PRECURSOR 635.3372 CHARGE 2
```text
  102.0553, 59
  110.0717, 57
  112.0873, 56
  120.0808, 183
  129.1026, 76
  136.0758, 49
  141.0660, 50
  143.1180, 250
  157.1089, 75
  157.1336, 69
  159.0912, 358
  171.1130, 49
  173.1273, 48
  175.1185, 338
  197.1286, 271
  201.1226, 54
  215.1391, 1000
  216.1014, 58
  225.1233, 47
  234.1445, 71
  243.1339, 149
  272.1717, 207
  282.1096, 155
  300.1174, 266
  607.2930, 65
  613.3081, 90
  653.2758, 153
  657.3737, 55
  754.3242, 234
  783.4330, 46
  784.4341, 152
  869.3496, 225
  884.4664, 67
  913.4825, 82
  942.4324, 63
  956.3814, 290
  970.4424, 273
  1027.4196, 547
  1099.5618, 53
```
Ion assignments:
mz,ion
112.09,imm(R-NH3)
120.08,imm(F)
157.11,y1-H2O
175.12,y1
613.31,b5
657.37,y6
884.47,b8
Best match: RPFPDLASPNR 0.90
Error: -2.1 ppm
Share of listed intensity explained: 14%
Observed mass: 1268.660 Da
Probably co-isolated: EIASDTSEMMR, 2+, precursor 635.28. Ions: b2 243.13, y5 653.28, y6 754.32, y7 869.35, y8 956.38, y9 1027.42

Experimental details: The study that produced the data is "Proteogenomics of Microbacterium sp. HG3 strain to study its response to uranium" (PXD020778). Organism(s): Microbacterium sp. Peptides were generated by digestion with trypsin. The data come from Q Exactive HF.